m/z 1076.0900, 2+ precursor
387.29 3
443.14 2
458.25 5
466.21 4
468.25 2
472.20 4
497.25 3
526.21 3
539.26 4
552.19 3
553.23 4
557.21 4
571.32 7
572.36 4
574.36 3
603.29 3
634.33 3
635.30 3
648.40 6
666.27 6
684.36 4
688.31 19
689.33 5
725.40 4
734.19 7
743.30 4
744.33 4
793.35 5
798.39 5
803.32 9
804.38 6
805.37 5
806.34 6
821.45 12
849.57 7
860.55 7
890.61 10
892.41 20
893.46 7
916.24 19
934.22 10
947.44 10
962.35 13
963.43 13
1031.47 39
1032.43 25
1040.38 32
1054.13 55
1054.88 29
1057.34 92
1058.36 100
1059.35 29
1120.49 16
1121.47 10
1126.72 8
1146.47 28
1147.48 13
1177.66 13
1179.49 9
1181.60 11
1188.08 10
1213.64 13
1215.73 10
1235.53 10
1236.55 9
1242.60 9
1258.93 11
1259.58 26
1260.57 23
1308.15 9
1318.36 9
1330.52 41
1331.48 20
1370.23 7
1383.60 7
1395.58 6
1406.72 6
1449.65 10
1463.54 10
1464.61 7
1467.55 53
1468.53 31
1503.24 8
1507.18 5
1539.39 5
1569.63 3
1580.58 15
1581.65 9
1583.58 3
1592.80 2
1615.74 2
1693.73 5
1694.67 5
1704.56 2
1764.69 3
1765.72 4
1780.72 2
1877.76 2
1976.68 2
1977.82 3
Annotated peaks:
mz,ion
1467.55,y13
1330.52,y12
1031.47,y9
1468.53,y13+i
1146.47,y10
1259.58,y11
1032.43,y9+i
1260.57,y11+i
1331.48,y12+i
892.41,b9
688.31,y6
1120.49,b11
1580.58,y14
1147.48,y10+i
821.45,b8
1235.53,b12
1121.47,b11+i
1463.54,b14
1449.65,y13-H2O
1236.55,b12+i
1242.60,y11-NH3
1581.65,y14+i
803.32,y7 or b8-H2O
734.19,y13(2+)
893.46,b9+i
1464.61,b14+i
571.32,b6
666.27,b7-H2O
793.35,a8
689.33,y6+i
553.23,b6-H2O
684.36,b7
557.21,y5
539.26,y5-H2O
387.29,y3
1764.69,b17
1877.76,b18
Peptide call: VALSSLIHALDDLDMVAIVR [very likely]
Share of listed intensity explained: 43%
Bond coverage: 11 of 19
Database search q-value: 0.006
From protein: X-ray repair cross-complementing protein 5 (XRCC5, P13010)
Neutral mass: 2150.165 Da
Order not shown by the fragments: V1-L6, L13-D14, V16-A17, V19-R20

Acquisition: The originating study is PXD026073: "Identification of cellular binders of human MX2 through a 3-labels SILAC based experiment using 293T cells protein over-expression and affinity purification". Taxon: Homo sapiens. Recorded for this sample: strain: 293T; material: cell lysate; extract: streptavidin affinity purification. The sample was digested using trypsin. Which instrument? LTQ Orbitrap Velos. Fragments were measured at unit resolution, so match them within 0.5 m/z.